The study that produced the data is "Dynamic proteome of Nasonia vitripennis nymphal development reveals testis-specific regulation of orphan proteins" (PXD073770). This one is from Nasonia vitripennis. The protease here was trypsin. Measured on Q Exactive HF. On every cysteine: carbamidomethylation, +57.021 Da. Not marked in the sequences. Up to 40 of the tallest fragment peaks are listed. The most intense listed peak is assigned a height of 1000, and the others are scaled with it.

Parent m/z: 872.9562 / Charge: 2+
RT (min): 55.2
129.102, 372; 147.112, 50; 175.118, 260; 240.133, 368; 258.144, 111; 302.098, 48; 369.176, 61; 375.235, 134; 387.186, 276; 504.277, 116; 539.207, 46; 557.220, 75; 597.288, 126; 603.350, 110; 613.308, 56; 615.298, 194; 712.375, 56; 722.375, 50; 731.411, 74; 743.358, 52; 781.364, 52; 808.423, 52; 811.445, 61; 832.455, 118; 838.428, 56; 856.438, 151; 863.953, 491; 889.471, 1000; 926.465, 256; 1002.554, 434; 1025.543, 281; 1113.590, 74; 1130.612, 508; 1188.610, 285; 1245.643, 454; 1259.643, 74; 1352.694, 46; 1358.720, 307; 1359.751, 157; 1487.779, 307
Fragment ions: 175.118 y1+ | 375.235 y3+ | 504.277 y4+ | 603.350 y5+ | 731.411 y6+ | 832.455 y7+ | 889.471 y8+ | 1002.554 y9+ | 1130.612 y10+ | 1245.643 y11+ | 1358.720 y12+ | 1487.779 y13+ | 258.144 b2+ | 387.186 b3+ | 615.298 b5+ | 743.358 b6+ | 856.438 b7+ | 1113.590 y10-NH3+ | 240.133 b2-H2O+ | 369.176 b3-H2O+ | 597.288 b5-H2O+ | 838.428 b7-H2O+ | 863.953 prec-H2O++
Proposed peptide: EKELDQLGTQVESLR (confident)
Chemical formula: C73H125N21O28; Theoretical neutral mass: 1743.9003 Da; Precursor mass error: -1.4 ppm; Matched intensity: 74%; Measured neutral mass: 1743.898 Da; Order taken from the database: E1-K2, S13-L14